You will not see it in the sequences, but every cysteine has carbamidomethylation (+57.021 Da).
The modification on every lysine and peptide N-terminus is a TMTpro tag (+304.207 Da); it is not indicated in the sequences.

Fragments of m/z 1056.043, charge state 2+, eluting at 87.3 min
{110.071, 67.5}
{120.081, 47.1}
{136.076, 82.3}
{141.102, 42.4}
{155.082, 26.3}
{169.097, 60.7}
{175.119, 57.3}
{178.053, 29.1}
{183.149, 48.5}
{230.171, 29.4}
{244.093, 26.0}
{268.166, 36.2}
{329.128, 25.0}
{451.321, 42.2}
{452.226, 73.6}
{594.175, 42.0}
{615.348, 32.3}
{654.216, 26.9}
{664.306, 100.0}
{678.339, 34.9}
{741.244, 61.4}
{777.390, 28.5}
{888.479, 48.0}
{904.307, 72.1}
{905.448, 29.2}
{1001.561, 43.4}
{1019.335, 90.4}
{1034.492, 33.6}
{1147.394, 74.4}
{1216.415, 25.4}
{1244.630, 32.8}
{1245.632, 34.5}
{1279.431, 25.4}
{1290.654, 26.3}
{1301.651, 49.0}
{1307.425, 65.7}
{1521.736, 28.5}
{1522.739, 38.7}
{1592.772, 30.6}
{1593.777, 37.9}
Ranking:
- GDSGGPLLCAGIAQGIASY (confidence 60%)
- something unlisted (confidence 40%)
Precursor neutral mass: 2110.071 Da
Assigned peaks:
imm Y 136.076
b5 678.339
b7 888.479
b8 1001.561

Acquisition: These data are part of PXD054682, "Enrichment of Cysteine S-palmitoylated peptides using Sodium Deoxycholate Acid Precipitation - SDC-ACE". Organisms in this study: Acyrthosiphon pisum and Mus musculus. Sample details: material: tissue membrane protein fraction (pooled TMT mix of six tissues); tmt channels: kidney, heart, brain, liver, brown adipose tissue, white adipose tissue (2 replicates each), tissue mixture; extract: SDC-ACE enriched de-palmitoylated peptides; method: TMTpro labelling, high pH RP fractionation, Orbitrap Exploris 480, HCD; fraction: high pH fraction 04. Digestion: trypsin. Tandem mass spectra were obtained by HCD.